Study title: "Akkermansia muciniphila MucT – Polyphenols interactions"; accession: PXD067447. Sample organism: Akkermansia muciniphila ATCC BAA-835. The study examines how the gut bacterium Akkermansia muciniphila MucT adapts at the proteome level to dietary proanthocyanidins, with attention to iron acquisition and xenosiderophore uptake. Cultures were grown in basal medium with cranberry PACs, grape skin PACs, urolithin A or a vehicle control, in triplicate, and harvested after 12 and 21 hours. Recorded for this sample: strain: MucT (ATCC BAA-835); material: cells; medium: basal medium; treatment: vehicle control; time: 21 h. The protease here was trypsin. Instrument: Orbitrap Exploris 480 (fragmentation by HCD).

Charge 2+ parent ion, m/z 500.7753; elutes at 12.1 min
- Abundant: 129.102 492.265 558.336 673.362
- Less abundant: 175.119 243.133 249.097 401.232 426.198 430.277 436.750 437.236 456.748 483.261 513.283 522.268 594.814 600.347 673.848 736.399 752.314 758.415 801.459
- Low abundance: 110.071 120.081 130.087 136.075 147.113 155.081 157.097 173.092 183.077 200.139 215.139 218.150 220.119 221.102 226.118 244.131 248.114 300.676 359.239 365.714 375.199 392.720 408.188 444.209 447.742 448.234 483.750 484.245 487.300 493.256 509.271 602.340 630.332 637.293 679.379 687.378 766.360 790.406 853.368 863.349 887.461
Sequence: IEASVPAGTR
How sure: 98%
Not ruled out: -
Formula: C42H73N13O15
Explained intensity: 22%
Protein's organism: Akkermansia muciniphila
Measured neutral mass: 999.536 Da
Residues whose order the peaks leave open: V5-T9
Assigned peaks: 175.119 (y1) | 600.347 (y6) | 300.676 (y6²⁺) | 687.378 (y7) | 758.415 (y8) | 887.461 (y9) | 243.133 (b2) | 215.139 (a2) | 492.265 (parent-NH3²⁺) | 226.118 (internal PAG)
Probable co-eluting peptide: M[Oxidation]TDDFAER (2+), giving 375.199 (y3) | 522.268 (y4) | 637.293 (y5) | 853.368 (y7)